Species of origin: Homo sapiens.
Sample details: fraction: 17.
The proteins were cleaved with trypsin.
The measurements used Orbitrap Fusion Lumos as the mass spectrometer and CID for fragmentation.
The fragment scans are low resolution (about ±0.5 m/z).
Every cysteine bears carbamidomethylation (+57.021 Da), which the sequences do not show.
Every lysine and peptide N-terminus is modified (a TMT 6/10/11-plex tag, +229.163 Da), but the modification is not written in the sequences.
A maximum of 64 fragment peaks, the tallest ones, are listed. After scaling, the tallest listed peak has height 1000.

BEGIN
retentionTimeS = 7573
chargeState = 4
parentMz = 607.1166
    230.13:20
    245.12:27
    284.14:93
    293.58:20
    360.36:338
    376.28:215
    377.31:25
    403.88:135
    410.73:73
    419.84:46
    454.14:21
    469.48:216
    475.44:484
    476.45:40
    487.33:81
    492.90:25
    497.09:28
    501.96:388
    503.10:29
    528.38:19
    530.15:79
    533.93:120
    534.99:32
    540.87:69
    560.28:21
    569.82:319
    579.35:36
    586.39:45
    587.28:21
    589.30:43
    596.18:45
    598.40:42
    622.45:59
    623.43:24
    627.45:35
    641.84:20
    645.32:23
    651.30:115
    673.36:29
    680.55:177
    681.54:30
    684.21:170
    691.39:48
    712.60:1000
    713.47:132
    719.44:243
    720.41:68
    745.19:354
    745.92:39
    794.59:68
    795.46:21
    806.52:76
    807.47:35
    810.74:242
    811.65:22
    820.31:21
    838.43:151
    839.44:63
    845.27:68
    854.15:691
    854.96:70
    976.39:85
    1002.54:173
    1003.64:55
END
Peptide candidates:
1) LGFGSFVEKPVSPFVK (0.99)
PTMs: only the fixed ones
Cleavages seen: 10 of 15
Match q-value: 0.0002
Protein: Integrin beta-6 (ITGB6, P18564)
Position in protein: 172-187
Species: Homo sapiens
Observed mass: 2424.437 Da
Order taken from the database: L1-S5, P10-V11
Ion assignments: 376.28 y1 +K, 475.44 y2 +V, 622.45 y3 +F, 719.44 y4 +P, 360.36 y4^2, 806.52 y5 +S, 403.88 y5^2, 1002.54 y7 +PV, 501.96 y7^2, 680.55 y8^2 +K, 745.19 y9^2 +E, 794.59 y10^2 +V, 691.39 b5, 838.43 b6 +F, 469.48 b7^2 +V, 533.93 b8^2 +E, 712.60 b9^2 +K, 810.74 b11^2 +PV, 854.15 b12^2 +S, 976.39 b14^2 +PF, 586.39 b4-H2O, 673.36 b5-H2O, 377.31 y1 iso1, 476.45 y2 iso1, 587.28 b4-H2O iso1, 623.43 y3 iso1, 720.41 y4 iso1, 807.47 y5 iso1, 839.44 b6 iso1, 1003.64 y7 iso1